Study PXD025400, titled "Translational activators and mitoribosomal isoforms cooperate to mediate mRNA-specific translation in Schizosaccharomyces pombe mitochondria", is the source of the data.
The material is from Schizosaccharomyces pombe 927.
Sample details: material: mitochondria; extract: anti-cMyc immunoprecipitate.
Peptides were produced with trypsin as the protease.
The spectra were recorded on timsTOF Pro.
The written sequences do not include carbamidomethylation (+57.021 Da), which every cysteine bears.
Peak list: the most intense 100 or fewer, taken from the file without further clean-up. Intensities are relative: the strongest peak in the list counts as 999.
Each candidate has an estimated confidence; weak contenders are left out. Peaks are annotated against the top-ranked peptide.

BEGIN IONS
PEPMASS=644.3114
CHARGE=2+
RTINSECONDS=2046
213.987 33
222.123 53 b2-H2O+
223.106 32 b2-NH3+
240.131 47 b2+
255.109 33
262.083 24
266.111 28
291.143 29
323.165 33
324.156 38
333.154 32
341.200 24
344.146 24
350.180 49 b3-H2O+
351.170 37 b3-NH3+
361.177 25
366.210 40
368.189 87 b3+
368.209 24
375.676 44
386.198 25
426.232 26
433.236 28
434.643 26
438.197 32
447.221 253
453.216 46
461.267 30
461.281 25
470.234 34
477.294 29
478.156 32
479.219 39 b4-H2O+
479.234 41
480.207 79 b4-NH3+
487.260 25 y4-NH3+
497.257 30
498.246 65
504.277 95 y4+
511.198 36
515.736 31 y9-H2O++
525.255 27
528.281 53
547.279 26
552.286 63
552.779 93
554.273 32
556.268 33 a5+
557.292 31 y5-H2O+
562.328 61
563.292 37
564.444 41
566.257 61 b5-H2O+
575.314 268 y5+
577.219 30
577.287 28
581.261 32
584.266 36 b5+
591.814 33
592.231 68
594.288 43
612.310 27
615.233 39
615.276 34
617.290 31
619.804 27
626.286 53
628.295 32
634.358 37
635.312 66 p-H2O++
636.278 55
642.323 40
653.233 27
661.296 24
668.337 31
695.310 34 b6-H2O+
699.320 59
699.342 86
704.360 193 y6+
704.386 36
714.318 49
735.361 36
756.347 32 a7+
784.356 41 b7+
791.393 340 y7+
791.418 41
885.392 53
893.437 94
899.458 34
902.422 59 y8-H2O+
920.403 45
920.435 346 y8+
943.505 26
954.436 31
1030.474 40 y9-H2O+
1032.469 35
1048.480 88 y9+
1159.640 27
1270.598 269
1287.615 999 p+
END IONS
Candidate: [Gln->pyro-Glu]-QKQESEAESLR
Conf.: 99%
Elemental formula: C52H86N16O22; Monoisotopic mass: 1286.6103 Da; Precursor error: -1.6 ppm; Explained intensity: 50%; Cleavages seen: 6 of 10; Source protein: Eukaryotic translation initiation factor 3 subunit A (tif32, O74760); Location: 593-603; Protein's organism: Schizosaccharomyces pombe; Stretches of unproven order: Q1-K2, E8-R11